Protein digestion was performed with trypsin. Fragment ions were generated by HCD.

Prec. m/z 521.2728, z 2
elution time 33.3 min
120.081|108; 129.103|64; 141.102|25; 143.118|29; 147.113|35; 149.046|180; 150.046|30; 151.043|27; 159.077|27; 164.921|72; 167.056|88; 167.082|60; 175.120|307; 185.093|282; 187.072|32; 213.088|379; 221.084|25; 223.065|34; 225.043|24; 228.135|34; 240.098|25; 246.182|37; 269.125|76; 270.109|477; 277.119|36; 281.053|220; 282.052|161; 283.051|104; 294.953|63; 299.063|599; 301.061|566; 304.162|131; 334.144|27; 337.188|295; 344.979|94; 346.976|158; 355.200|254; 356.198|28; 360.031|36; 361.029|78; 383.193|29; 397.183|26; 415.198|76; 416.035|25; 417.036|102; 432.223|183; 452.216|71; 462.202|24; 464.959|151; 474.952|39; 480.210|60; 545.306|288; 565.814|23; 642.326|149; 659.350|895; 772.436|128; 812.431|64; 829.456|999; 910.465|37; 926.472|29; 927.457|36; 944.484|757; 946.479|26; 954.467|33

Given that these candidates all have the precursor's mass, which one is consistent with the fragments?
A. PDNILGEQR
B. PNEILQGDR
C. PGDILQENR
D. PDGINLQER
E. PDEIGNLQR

D.

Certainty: 0.99
Assigned peaks: 175.120 y1, 185.093 a2, 213.088 b2, 228.135 internal IN, 270.109 b3, 304.162 y2, 355.200 a4, 383.193 b4, 415.198 y3-17, 432.223 y3, 480.210 b5-17, 545.306 y4, 642.326 y5-17, 659.350 y5, 772.436 y6, 812.431 y7-17, 829.456 y7, 926.472 y8-18, 927.457 y8-17, 944.484 y8